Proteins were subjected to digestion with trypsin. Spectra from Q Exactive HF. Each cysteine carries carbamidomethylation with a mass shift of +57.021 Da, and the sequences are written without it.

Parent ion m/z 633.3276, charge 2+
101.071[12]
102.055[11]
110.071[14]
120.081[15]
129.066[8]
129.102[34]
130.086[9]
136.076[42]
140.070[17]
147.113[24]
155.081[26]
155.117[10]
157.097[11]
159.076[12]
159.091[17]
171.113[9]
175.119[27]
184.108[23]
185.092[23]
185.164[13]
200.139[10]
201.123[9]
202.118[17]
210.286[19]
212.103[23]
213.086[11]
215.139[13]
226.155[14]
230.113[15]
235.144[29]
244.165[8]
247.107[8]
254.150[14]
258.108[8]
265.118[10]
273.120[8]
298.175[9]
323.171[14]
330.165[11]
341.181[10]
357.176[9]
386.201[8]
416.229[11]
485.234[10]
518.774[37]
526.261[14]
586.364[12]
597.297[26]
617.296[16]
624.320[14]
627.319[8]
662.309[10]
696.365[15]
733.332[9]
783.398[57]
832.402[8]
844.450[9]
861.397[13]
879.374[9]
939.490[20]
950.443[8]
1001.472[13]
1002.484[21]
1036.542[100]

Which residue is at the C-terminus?
Residue: arginine (R).

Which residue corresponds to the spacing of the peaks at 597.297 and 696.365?
Gap of 99.068 observed, consistent with residue mass 99.068 for valine (V).

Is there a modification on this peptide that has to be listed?
No modifications to list.

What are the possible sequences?
QTPGVSVASYTR
Conf.: 0.99

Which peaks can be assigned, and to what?
175.119 is y1+; 526.261 is y4+; 597.297 is y5+; 696.365 is y6+; 783.398 is y7+; 939.490 is y9+; 1036.542 is y10+; 518.774 is y10++; 230.113 is b2+; 212.103 is b2-H2O+; 213.086 is b2-NH3+; 101.071 is a1+; 202.118 is a2+; 624.320 is parent-H2O++; 129.102 is internal GV-CO; 155.081 is internal PG; 157.097 is internal GV; 159.076 is internal AS; 171.113 is internal VA; 247.107 is internal YT-H2O; 254.150 is internal PGV; 265.118 is internal YT; 341.181 is internal PGVS; 136.076 is imm. Y

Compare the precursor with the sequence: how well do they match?
The theoretical m/z is 633.3279, which gives an error of -0.4 ppm.

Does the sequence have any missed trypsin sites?
There are none.

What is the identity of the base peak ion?
That peak, m/z 1036.542, is y10+: the last 10 residues (PGVSVASYTR), charge 1+.